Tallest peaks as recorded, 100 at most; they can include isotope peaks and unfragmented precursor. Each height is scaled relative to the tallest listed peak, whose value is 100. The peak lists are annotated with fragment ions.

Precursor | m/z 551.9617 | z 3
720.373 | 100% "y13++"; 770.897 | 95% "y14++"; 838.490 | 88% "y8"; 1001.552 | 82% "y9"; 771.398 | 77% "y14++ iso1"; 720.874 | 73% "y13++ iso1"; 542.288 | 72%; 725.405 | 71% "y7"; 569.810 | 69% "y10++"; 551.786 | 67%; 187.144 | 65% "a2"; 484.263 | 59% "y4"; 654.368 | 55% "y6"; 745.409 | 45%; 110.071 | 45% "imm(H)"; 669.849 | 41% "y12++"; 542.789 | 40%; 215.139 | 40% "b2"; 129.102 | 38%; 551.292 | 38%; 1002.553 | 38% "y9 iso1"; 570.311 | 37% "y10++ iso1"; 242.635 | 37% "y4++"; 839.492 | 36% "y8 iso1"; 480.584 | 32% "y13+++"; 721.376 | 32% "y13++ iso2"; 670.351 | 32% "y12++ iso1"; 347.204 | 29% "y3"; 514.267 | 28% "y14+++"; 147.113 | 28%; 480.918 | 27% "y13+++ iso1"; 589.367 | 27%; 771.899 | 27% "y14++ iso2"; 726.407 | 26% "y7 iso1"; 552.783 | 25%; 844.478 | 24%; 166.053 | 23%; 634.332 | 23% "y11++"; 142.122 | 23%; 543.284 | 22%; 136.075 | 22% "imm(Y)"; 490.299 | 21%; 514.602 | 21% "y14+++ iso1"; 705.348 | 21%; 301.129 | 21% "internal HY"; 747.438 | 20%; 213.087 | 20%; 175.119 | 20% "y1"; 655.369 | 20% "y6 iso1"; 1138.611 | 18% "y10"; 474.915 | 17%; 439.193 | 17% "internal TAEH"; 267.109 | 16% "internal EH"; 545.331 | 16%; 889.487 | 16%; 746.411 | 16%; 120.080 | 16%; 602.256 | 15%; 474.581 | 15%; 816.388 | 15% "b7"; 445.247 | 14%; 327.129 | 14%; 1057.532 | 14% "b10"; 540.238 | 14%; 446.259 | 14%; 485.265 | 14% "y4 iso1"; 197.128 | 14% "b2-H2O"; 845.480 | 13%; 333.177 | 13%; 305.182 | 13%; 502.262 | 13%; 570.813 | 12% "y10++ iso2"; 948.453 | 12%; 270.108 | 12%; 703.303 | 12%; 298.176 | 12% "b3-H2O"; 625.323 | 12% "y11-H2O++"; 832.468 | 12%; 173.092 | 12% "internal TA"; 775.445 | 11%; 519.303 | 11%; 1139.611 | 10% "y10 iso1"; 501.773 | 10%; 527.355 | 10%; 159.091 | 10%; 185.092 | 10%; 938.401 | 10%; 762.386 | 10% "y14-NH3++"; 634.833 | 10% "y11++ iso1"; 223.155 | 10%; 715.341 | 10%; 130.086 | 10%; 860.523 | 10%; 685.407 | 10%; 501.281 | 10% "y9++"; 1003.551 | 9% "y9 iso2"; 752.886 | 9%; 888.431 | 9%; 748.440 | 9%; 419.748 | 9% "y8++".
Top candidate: ITTAEHYLAGIHATR, very strong, 99%
Modified residues: none
Formula: C73H116N22O22
Calculated mass: 1652.8635 Da
Precursor error: -0.1 ppm
Explained intensity: 63%
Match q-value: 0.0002

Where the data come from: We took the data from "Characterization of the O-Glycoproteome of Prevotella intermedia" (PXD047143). Taxon: Prevotella intermedia ATCC 25611 = DSM 20706. Experimental condition: strain: ATCC 25611. Digestion enzyme: trypsin. Mass spectrometer used: Orbitrap Fusion Lumos.